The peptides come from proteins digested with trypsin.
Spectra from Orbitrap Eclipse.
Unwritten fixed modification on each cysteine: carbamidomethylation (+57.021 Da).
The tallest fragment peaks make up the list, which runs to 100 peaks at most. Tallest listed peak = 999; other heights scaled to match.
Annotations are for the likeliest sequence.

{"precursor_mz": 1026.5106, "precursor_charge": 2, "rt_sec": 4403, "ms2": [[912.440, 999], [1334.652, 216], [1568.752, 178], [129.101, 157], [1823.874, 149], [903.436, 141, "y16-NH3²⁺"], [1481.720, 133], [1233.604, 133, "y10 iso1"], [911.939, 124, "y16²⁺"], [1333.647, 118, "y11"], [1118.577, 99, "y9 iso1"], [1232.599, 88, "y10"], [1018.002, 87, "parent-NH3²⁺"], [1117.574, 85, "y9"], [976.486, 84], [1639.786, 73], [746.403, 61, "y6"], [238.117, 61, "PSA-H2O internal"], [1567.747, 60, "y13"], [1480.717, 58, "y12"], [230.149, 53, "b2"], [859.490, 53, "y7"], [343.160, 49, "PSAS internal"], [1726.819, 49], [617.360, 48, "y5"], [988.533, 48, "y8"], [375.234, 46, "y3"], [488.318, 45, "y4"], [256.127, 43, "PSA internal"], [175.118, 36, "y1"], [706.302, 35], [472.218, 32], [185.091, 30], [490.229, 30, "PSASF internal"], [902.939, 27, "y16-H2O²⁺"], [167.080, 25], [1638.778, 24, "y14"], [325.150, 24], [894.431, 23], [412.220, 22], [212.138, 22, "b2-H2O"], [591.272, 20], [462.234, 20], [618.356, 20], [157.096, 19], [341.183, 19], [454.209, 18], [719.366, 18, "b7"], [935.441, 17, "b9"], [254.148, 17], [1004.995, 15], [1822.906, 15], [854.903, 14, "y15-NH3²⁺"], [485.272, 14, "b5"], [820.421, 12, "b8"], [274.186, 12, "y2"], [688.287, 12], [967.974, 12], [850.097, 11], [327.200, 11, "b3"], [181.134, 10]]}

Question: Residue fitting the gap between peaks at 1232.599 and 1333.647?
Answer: Spacing 101.048 -> threonine (T), residue mass 101.048.

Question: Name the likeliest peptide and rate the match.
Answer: TKPSASFTDEEIEELTVR, 99%